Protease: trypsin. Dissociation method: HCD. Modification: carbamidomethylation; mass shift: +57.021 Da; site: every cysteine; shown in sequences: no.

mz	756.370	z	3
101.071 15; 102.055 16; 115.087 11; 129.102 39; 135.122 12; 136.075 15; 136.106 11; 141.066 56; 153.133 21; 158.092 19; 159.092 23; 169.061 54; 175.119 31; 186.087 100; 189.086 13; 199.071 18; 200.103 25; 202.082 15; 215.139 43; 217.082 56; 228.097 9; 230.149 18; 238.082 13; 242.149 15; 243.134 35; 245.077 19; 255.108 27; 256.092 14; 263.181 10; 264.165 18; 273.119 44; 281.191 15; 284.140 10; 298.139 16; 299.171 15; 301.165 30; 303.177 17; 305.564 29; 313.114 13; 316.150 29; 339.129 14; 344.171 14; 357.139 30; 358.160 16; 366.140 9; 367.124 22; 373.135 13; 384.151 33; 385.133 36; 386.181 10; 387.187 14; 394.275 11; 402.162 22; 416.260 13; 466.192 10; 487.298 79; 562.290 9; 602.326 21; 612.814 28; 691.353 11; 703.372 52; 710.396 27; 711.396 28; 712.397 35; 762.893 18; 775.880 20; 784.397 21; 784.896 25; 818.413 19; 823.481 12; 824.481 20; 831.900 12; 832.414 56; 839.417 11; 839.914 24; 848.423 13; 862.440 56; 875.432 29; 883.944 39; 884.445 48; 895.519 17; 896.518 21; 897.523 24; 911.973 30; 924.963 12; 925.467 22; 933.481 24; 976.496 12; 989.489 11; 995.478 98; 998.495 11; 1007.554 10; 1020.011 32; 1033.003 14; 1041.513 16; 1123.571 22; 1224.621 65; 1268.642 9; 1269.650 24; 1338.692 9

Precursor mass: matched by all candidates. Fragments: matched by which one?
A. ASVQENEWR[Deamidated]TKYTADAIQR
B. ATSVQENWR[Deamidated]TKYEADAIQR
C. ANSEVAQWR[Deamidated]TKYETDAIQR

C, that is, ANSEVAQWR[Deamidated]TKYETDAIQR.

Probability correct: 90%
Assigned peaks: 186.087 (b2), 995.478 (y8), 487.298 (y4), 1224.621 (y10), 217.082 (internal SE), 832.414 (y7), 169.061 (b2-NH3), 703.372 (y6), 884.445 (y14 2+ isotope), 273.119 (b3), 883.944 (y14 2+), 385.133 (b4-NH3), 384.151 (b4-H2O), 175.119 (y1), 316.150 (internal SEV), 875.432 (y14-NH3 2+), 612.814 (y10 2+), 255.108 (b3-H2O), 784.896 (y12 2+ isotope), 200.103 (internal AQ), 839.914 (y13-NH3 2+), 933.481 (y15 2+), 159.092 (immonium W), 925.467 (y15-NH3 2+ isotope), 402.162 (b4), 1123.571 (y9), 602.326 (y5), 784.397 (y12 2+), 775.880 (y12-NH3 2+), 158.092 (a2), 199.071 (internal SE-H2O), 230.149 (internal TK), 303.177 (y2), 298.139 (internal SEV-H2O), 1041.513 (y17 2+), 102.055 (immonium E), 136.075 (immonium Y), 202.082 (internal NS), 101.071 (immonium Q), 242.149 (internal IQ), 299.171 (internal VAQ), 256.092 (b3-NH3), 1033.003 (y17-NH3 2+), 387.187 (internal SEVA), 344.171 (internal WR[Deamidated]), 848.423 (y13 2+), 189.086 (internal SE-CO), 416.260 (y3), 924.963 (y15-NH3 2+), 989.489 (y16-NH3 2+), 691.353 (y11 2+), 839.417 (y13-H2O 2+), 386.181 (internal AQW), 562.290 (y9 2+)